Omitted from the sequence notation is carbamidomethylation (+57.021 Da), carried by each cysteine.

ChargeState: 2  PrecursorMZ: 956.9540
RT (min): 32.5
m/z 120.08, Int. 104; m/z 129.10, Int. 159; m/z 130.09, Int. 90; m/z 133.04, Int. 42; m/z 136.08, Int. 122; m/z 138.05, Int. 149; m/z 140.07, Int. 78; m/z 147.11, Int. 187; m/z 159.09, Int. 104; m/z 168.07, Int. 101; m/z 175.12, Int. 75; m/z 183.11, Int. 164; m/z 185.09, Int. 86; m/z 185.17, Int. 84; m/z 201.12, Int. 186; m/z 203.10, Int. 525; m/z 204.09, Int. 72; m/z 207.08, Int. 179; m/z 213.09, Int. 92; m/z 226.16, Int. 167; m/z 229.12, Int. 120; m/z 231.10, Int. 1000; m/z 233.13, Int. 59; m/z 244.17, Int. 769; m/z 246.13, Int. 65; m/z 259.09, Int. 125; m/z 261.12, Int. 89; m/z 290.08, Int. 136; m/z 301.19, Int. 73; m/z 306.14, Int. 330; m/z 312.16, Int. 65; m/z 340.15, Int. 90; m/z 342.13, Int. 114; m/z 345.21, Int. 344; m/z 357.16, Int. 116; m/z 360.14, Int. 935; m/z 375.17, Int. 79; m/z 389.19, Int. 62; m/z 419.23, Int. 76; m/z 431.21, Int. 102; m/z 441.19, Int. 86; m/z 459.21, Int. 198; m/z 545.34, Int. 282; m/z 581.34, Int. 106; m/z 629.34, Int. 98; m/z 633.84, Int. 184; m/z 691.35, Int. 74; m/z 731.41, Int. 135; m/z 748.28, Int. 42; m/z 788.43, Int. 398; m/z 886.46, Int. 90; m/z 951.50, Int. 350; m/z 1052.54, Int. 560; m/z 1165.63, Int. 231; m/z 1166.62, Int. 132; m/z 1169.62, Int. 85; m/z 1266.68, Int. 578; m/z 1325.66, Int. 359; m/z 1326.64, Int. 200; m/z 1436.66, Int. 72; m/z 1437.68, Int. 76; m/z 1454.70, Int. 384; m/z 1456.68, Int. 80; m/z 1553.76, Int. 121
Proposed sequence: TEEVECLTYGWSLTPK
How sure: firm, 99%
Chemical formula: C85H129N19O29S; Calculated monoisotopic mass: 1911.8924 Da; Matched intensity: 72%; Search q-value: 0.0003; Protein match: Coagulation factor XIII B chain (F13B, P05160); Position in protein: 192-207
Peak identities:
y1	147.11
y2	244.17
y3	345.21
y5	545.34
y6	731.41
y7	788.43
y8	951.50
y9	1052.54
y10	1165.63
y11	1325.66
y12	1454.70
y13	1553.76
b2	231.10
b3	360.14
b4	459.21
b6	748.28
y1-H2O	129.10
y1-NH3	130.09
y2-H2O	226.16
y12-NH3	1437.68
b2-H2O	213.09
b3-H2O	342.13
b4-H2O	441.19
a2	203.10
a4	431.21
internal SL-H2O	183.11
internal SL	201.12
internal EV	229.12
internal EE	259.09
internal EC	290.08
internal CLT-H2O	357.16
internal CLT	375.17
imm. C(cam)	133.04
imm. Y	136.08
imm. W	159.09

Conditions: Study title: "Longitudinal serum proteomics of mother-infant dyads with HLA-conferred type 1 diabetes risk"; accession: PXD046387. The sample analysed here came from Homo sapiens. Recorded for this sample: material: serum; clinical group: HLA-conferred type 1 diabetes risk. Digestion was done with trypsin. Fragmentation by HCD; spectra measured on Q Exactive HF.